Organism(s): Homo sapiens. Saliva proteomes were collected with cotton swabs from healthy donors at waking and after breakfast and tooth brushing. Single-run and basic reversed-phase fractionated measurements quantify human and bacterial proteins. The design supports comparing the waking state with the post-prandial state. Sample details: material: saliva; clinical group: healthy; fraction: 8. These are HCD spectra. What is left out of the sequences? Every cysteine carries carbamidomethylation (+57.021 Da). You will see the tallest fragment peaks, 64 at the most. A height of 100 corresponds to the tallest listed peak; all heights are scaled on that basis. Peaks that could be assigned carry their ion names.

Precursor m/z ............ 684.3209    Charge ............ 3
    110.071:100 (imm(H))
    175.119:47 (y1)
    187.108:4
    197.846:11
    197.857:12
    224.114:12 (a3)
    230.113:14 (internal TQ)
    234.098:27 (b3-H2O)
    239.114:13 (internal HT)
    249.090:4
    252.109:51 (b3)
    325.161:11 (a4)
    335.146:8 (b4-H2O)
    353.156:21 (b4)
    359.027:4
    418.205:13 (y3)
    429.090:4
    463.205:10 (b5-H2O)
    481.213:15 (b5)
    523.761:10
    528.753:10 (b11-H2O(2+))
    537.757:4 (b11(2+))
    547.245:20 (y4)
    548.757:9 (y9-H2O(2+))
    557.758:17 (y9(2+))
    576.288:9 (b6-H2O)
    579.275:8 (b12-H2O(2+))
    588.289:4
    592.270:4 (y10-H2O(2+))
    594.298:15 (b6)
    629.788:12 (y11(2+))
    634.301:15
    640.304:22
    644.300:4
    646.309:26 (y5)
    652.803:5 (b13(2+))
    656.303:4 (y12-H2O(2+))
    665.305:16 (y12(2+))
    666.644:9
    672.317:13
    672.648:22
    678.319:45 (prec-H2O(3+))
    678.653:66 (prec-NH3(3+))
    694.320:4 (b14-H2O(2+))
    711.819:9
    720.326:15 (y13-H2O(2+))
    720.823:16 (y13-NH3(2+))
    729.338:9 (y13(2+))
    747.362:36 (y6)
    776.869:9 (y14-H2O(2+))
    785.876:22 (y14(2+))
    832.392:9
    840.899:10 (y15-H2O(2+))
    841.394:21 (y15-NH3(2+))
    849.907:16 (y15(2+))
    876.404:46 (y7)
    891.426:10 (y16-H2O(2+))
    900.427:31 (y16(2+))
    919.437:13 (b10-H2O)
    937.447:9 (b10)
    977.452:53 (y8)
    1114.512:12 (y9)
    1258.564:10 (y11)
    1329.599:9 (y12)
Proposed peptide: GGHTQIQAGSHTETVEQDR
Match probability: 99%
Also possible: none
Monoisotopic mass: 2049.9464 Da
Organism: Homo sapiens
Residues whose order the peaks leave open: G1-H3, G9-S10, Q17-D18